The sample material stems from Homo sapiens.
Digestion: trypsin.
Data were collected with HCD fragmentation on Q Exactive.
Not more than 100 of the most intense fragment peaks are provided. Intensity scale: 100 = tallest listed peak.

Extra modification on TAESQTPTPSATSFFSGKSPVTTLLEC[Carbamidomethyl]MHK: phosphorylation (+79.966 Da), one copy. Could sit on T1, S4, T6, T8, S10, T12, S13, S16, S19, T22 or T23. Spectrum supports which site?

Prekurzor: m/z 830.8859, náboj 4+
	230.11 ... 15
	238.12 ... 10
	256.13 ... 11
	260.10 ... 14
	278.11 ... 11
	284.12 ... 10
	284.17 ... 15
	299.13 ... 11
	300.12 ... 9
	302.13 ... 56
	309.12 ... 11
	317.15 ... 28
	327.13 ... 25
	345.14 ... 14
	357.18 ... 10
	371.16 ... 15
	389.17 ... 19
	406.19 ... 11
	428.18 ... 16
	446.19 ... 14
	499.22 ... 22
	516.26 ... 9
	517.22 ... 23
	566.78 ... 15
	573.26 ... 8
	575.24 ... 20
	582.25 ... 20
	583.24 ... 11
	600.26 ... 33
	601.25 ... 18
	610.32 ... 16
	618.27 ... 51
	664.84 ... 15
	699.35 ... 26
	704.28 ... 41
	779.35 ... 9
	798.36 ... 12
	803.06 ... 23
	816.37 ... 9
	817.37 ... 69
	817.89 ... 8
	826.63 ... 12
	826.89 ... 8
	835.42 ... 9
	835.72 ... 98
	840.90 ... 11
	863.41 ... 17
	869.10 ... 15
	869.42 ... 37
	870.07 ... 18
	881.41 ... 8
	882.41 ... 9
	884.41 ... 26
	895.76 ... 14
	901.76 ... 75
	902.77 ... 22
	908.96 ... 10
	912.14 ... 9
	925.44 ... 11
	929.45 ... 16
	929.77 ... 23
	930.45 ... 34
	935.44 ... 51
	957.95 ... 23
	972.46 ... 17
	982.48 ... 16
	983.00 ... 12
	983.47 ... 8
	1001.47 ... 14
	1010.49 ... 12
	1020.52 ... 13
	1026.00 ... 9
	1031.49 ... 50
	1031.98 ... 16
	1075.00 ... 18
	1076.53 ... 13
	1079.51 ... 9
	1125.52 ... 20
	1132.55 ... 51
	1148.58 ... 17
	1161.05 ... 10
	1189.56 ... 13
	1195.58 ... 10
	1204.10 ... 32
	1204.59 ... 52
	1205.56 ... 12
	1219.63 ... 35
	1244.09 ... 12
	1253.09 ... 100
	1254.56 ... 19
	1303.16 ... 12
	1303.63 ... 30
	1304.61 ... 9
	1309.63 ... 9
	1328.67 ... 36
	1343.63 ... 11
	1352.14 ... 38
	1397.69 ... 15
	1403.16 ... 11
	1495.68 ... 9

It sits on S19: TAESQTPTPSATSFFSGKS[Phospho]PVTTLLEC[Carbamidomethyl]MHK. The site that agrees with y14^2 at 840.90 and y12 at 1495.68 is S19 and not S16. Ion(s) y11^2 at 664.84, y9 at 1132.55 and y11 at 1328.67: match for S19, no match for T22. The fragment evidence, y11^2 at 664.84, y9 at 1132.55 and y11 at 1328.67, agrees with S19 but not with T23.

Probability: 99%
Explained peaks: 230.11 [internal-QT] | 238.12 [internal-PSA-H2O] | 256.13 [internal-PSA] | 284.12 [b3-H2O] | 284.17 [y2] | 299.13 [internal-SQT-H2O] | 302.13 [b3] | 317.15 [internal-SQT] | 327.13 [internal-ESQ-H2O] | 345.14 [internal-ESQ] | 357.18 [internal-TPSA] | 371.16 [b4-H2O] | 389.17 [b4] | 446.19 [internal-ESQT] | 499.22 [b5-H2O] | 516.26 [y8^2] | 517.22 [b5] | 566.78 [y9^2] | 575.24 [y4] | 600.26 [b6-H2O] | 601.25 [b6-NH3] | 618.27 [b6] | 664.84 [y11^2] | 699.35 [y12-H3PO4^2] | 704.28 [y5] | 798.36 [b8-H2O] | 816.37 [b8] | 817.37 [y6] | 826.63 [p-NH3^4] | 826.89 [p-NH3^4 13C] | 835.42 [y15-H3PO4^2] | 835.72 [y22^3] | 840.90 [y14^2] | 884.41 [y15^2] | 901.76 [y24^3] | 908.96 [y16-H3PO4^2] | 930.45 [y7] | 935.44 [y25^3] | 957.95 [y16^2] | 982.48 [y17-H3PO4^2] | 1026.00 [y18-H3PO4^2] | 1031.49 [y8] | 1075.00 [y18^2] | 1076.53 [y19-H3PO4^2] | 1125.52 [y19^2] | 1132.55 [y9] | 1161.05 [y20^2] | 1204.10 [y22-H3PO4^2] | 1253.09 [y22^2] | 1303.16 [y24-H3PO4^2] | 1328.67 [y11] | 1343.63 [y24-NH3^2] | 1352.14 [y24^2] | 1397.69 [y12-H3PO4] | 1495.68 [y12]